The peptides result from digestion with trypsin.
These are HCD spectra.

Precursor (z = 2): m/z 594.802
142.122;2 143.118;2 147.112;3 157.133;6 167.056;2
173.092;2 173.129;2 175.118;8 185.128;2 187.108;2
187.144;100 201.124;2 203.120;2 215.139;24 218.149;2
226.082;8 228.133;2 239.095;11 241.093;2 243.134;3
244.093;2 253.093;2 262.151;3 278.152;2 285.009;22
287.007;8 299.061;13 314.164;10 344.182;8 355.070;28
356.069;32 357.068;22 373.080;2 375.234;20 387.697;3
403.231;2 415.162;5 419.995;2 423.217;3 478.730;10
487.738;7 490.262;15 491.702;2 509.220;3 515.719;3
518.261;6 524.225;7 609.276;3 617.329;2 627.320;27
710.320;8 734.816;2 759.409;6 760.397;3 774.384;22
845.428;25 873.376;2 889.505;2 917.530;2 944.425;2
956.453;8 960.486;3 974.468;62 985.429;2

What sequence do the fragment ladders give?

With a charge of 2+, the precursor at m/z 594.802 amounts to 1187.589 Da as a neutral molecule.

The y-ion series, read from the C-terminus, with a start of 19.018 (water plus a proton):
y1 175.118: +156.100 = R
y2 262.151: +87.033 = S
y3 375.234: +113.083 = L/I
y4 490.262: +115.028 = D
y5 627.320: +137.058 = H
y6 774.384: +147.064 = F
y7 845.428: +71.044 = A
y8 974.468: +129.040 = E
Taking the last y ion from MH+ leaves 214.13 = possibly L/I + T (order not shown)

Stepping through the b ions from the N-terminus, beginning from a proton (1.007):
b2 215.139: +214.132 = possibly L/I + T (order not shown)
b3 344.182: +129.043 = E

Combined: [214.132]EAFHDLSR. These steps give only the mass of each gap. I and L are not distinguished.

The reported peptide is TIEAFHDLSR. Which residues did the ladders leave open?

214.132: TI, 214.132 by calculation
The peptide's calculated mass is 1187.593 Da.

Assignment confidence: 99%
Ion assignments:
- a2, 187.144
- y8, 974.468
- y5, 627.320
- y7, 845.428
- b2, 215.139
- y6, 774.384
- y3, 375.234
- y4, 490.262
- y8-H2O²⁺, 478.730
- y5²⁺, 314.164
- b3, 344.182
- y1, 175.118
- y8-H2O, 956.453
- y8²⁺, 487.738
- y6²⁺, 387.697
- y7²⁺, 423.217
- y2, 262.151
- internal-IE, 243.134
- internal-HD, 253.093
- internal-LS, 201.124
- internal-LS-CO, 173.129